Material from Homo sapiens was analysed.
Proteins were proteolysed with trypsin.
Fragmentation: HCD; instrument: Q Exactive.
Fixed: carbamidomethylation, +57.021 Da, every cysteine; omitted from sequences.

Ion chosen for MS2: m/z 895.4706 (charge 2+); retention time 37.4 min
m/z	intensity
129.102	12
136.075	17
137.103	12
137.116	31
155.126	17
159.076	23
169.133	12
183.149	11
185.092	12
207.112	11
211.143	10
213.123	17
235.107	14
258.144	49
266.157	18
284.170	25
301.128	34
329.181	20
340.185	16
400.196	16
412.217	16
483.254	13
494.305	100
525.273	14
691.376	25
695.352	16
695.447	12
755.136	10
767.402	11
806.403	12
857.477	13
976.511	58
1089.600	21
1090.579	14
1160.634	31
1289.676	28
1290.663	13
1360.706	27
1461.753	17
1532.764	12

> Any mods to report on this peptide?
Yes. Modification entry: a heavy SILAC label on R13 and a heavy SILAC label on K18.

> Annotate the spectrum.
137.116: y1-H2O; 155.126: y1; 159.076: b2; 258.144: b3; 329.181: b4; 412.217: b5-H2O; 483.254: b6-H2O; 525.273: y5; 691.376: y6; 806.403: y7; 976.511: y9; 1089.600: y10; 1160.634: y11; 1289.676: y12; 1360.706: y13; 1461.753: y14

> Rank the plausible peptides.
SAVATAEALGLDR[+10.0083]PASDK[+8.0142], probability 99%

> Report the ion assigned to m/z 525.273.
The ion y5 accounts for m/z 525.273: the last 5 residues (PASDK), charge 1+.

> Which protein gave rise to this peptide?
BCL-6 corepressor (BCOR, Q6W2J9), residues 158 to 175.

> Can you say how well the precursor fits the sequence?
The calculated m/z is 895.4741, so the error is -3.9 ppm.